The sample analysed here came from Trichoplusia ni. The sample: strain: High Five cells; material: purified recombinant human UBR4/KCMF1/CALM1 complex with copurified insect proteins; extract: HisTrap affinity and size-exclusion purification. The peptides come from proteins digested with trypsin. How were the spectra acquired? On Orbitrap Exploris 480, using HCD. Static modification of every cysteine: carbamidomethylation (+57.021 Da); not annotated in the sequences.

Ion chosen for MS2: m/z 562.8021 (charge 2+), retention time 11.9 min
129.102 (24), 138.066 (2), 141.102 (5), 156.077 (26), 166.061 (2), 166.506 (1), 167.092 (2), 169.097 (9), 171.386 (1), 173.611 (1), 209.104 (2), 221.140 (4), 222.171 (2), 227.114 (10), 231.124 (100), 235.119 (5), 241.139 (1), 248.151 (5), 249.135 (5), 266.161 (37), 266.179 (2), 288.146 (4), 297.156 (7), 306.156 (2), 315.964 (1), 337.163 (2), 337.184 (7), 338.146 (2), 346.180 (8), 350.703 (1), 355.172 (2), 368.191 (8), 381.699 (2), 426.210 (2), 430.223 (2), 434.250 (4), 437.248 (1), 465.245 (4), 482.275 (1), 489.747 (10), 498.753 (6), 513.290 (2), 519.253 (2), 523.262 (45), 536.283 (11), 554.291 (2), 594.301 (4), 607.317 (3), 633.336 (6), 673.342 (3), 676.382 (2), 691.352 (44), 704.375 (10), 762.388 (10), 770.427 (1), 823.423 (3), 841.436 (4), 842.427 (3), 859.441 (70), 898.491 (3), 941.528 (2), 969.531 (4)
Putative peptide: KHPAPAPAQAH [high]
Elemental formula: C50H77N17O13
Calculated monoisotopic mass: 1123.5887 Da
Bond coverage: 10 of 10
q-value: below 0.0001
Source protein: Longitudinals lacking protein, isoforms F/I/K/T-like isoform X4 (LOC113498135, A0A7E5VZX1)
Location: 388-398
Organism: Trichoplusia ni
Neutral mass: 1123.590 Da
Order not shown by the fragments: none
Marked peaks:
ion	m/z
y9	859.441
y5	523.262
y7	691.352
b2	266.161
y1	156.077
int PAPAQA	536.283
y2	227.114
y8	762.388
int PA	169.097
y7²⁺	346.180
int APAQ	368.191
int PAQ	297.156
int PAPA	337.184
y10²⁺	498.753
b2-H2O	248.151
b2-NH3	249.135
int PA-CO	141.102
int HP	235.119
b10	969.531
y6	594.301
int PAPAQ	465.245
b4	434.250
b9	898.491
y3-H2O	337.163
y4	426.210
int HPA	306.156
y3-NH3	338.146
y1-H2O	138.066
a10	941.528
precursor-NH3²⁺	554.291
y8²⁺	381.699
y3	355.172
y9²⁺	430.223
y2-H2O	209.104
b5-H2O	513.290
b8	770.427